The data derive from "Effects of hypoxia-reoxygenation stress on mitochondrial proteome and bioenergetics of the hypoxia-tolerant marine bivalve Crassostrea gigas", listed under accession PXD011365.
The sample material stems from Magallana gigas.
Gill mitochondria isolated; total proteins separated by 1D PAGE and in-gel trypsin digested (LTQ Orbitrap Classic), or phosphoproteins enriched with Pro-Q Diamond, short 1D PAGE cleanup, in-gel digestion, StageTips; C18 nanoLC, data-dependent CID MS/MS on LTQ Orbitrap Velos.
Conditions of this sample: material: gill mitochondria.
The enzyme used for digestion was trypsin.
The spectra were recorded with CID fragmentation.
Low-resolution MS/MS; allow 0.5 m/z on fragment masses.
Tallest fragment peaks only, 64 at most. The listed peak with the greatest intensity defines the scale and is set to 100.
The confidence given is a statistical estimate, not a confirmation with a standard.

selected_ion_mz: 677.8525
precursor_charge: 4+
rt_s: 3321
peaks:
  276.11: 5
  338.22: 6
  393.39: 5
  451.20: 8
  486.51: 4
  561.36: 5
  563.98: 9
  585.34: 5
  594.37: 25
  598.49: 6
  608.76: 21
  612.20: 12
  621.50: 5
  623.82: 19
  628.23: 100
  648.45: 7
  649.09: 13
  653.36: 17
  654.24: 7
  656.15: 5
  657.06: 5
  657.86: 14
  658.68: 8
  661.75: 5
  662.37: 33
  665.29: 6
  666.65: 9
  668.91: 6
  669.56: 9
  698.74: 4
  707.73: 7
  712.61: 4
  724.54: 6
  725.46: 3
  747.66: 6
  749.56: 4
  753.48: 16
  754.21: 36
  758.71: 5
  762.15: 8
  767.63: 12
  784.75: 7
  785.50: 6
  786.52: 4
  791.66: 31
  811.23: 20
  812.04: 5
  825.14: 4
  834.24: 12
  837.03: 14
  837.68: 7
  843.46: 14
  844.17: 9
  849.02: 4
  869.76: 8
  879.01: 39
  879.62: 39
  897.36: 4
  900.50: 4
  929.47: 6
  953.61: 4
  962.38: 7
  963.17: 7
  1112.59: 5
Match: VTHLSLYDVM[+15.9949]HTPGVAADLSHISTK
Est. probability: 99%
Formula: C119H190N32O38S
Theoretical neutral mass: 2707.3640 Da
Explained intensity: 17%
Backbone bonds with an ion: 10 of 24
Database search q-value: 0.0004
Precursor neutral mass: 2707.381 Da
Residues whose order the peaks leave open: V1-T2, S5-D8, V9-M10, H11-T12, P13-V15, L19-S20, H21-K25
Ions assigned: 585.34 = y5, 785.50 = y7 +LS, 900.50 = y8 +D, 648.45 = y13(2+), 767.63 = y15(2+) +HT, 594.37 = y17(3+) +VM[+15.9949], 753.48 = y21(3+), 837.03 = y23(3+) +HL, 338.22 = b3 +VTH, 451.20 = b4 +L, 929.47 = b8, 834.24 = b15(2+), 786.52 = y7 isotope